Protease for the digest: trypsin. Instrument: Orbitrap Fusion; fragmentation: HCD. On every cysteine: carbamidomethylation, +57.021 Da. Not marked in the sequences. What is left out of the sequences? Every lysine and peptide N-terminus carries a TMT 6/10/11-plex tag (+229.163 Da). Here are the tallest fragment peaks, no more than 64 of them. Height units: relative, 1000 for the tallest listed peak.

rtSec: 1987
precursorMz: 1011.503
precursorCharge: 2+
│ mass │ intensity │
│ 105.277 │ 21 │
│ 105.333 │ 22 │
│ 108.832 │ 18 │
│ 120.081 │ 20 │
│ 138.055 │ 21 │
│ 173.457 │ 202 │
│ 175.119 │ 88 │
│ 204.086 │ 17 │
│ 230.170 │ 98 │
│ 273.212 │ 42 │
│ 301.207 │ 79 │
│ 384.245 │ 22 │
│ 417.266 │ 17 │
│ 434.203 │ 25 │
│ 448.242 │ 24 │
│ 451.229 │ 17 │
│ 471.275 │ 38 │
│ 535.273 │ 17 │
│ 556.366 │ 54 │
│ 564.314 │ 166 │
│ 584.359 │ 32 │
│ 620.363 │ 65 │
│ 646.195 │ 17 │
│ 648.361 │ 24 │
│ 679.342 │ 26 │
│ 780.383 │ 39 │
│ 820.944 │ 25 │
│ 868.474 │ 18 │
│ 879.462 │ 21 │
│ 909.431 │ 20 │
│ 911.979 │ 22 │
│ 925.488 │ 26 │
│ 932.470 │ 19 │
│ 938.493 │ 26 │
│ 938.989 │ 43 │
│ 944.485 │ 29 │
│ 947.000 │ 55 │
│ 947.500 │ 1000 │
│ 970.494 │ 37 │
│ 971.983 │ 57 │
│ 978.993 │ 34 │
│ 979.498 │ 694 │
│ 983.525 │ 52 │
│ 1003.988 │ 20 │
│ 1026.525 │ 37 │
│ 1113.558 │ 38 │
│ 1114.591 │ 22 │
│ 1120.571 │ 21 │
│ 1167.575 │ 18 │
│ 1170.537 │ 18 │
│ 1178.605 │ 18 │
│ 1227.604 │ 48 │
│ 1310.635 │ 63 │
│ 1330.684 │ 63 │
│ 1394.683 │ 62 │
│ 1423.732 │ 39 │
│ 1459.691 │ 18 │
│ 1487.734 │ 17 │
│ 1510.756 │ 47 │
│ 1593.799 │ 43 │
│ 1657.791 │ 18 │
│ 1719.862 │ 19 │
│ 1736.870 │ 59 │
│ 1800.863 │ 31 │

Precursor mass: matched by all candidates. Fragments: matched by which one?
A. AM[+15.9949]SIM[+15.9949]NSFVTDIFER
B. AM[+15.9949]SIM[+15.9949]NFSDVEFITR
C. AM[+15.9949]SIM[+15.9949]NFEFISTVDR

A, that is, AM[+15.9949]SIM[+15.9949]NSFVTDIFER.

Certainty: 90%
Annotation:
y1	175.119
y3	451.229
y4	564.314
y5	679.342
y6	780.383
y7	879.462
y8	1026.525
y9	1113.558
y10	1227.604
y12	1487.734
b1	301.207
b2	448.242
b3	535.273
b4	648.361
b6	909.431
y3-NH3	434.203
y11-CH4SO	1310.635
y13-CH4SO	1510.756
y14-CH4SO	1657.791
b2-CH4SO	384.245
b3-CH4SO	471.275
b4-CH4SO	584.359
b7-CH4SO	932.470
b9-CH4SO	1178.605
b11-CH4SO	1394.683
a1	273.212
a4	620.363
precursor-CH4SO^2+	979.498
immonium F	120.081
whole tag	230.170